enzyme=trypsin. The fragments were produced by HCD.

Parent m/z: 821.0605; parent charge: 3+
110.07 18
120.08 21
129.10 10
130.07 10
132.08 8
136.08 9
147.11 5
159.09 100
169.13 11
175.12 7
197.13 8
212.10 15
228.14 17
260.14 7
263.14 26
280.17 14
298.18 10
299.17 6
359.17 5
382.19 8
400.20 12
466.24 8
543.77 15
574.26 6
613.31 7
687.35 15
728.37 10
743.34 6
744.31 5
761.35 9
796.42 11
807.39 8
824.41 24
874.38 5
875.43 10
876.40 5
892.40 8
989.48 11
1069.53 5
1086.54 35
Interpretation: LNATTEMMPVTWPNFTNIHPF
P(correct): 99%
Also possible: n/a
Modified residues: none
Mass error: -0.4 ppm
Intensity explained: 78%
Backbone bonds with an ion: 10 of 20
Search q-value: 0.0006
Precursor neutral mass: 2460.160 Da
Order not fixed by the main ion series: L1-N2, T4-M7, P9-W12, T16-I18, P20-F21
Interpreted peaks: imm(H) = 110.07, imm(F) = 120.08, imm(W) = 159.09, int PV-CO = 169.13, int PV = 197.13, int PN = 212.10, b2 = 228.14, y2 = 263.14, int PVT-H2O = 280.17, int PVT = 298.18, b3 = 299.17, int PNF = 359.17, y3-H2O = 382.19, y3 = 400.20, int TNIH = 466.24, y9^2 = 543.77, int PNFTN = 574.26, int PNFTNI = 687.35, y6 = 728.37, b7-H2O = 743.34, b7 = 761.35, b8-H2O = 874.38, y7 = 875.43, b8 = 892.40, y8 = 989.48, y9-NH3 = 1069.53, y9 = 1086.54